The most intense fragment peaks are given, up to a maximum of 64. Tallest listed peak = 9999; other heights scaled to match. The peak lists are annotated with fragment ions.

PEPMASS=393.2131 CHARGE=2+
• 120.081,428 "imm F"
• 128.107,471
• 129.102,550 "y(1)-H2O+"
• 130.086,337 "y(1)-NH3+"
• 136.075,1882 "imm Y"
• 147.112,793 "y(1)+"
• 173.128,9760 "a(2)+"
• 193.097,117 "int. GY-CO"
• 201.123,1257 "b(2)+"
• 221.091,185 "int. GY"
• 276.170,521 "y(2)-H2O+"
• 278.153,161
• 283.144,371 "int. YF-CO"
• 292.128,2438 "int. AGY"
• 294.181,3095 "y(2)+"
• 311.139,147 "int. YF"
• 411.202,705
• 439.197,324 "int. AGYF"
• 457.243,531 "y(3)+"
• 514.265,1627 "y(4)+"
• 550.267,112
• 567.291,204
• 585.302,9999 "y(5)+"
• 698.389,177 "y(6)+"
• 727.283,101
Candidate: SIAGYFK, 99%
PTMs: none | Mass error: -0.4 ppm | Bonds covered: 6 of 6 | Protein: Putative aldehyde dehydrogenase (SAV2122, Q99SD6) | Position in protein: 469-475 | Protein's organism: Staphylococcus aureus

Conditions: Sample from Staphylococcus aureus. The study asks how host-mediated stress (acidic pH, neutrophils, murine abscesses) and antibiotic treatment promote antibiotic-tolerant persisters in Staphylococcus aureus. Proteomics of insoluble protein fractions was used to link protein aggregation with dormancy and regrowth. The sample: extract: insoluble protein fraction, trypsin digest. For digestion, trypsin was used. Spectra from Q Exactive.